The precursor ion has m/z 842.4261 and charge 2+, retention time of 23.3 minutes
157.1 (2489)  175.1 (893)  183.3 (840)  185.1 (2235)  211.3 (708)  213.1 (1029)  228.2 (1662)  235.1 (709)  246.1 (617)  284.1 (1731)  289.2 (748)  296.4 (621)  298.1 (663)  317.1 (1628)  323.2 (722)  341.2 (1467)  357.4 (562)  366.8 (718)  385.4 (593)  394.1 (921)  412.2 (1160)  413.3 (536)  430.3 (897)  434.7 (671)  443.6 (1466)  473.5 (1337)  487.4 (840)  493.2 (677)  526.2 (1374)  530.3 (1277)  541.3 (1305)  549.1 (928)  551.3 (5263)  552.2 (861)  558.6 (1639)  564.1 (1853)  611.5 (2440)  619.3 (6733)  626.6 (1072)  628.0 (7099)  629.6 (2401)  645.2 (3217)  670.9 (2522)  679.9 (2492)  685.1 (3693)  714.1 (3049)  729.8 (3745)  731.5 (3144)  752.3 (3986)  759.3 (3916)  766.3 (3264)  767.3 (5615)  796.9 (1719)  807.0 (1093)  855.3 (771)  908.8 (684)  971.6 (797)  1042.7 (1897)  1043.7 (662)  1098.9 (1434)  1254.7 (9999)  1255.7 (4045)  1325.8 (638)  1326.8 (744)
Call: ALSSAPDAEKYPHAAR, very high, 99%
Monoisotopic mass: 1682.8376 Da; Explained intensity: 36%; Backbone bonds with an ion: 10 of 15; Source protein: Elongation factor 1-beta (FOXG_00385, A0A0J9U637)
Fragment ions: {"a2 or y1-H2O": 157.1, "y1": 175.1, "b2": 185.1, "y2-H2O": 228.2, "y2": 246.1, "y3": 317.1, "b4-H2O": 341.2, "b5-H2O": 412.2, "b5": 430.3, "y5": 551.3, "y5 M+1": 552.2, "y11++": 628.0, "y15++": 807.0, "y8": 971.6, "y9": 1042.7, "y9 M+1": 1043.7, "y11": 1254.7, "y11 M+1": 1255.7, "y12": 1325.8}

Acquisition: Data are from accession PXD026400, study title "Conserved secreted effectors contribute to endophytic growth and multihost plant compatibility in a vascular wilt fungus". The sample material stems from Fusarium oxysporum f. sp. lycopersici 4287. Sample conditions: strain: 4287; extract: secreted proteins, 3 kDa cutoff concentrate, in-gel trypsin digest. Proteins were subjected to digestion with trypsin. Spectra from LTQ Orbitrap Elite. Fragment masses are of low resolution, good to about 0.5 m/z.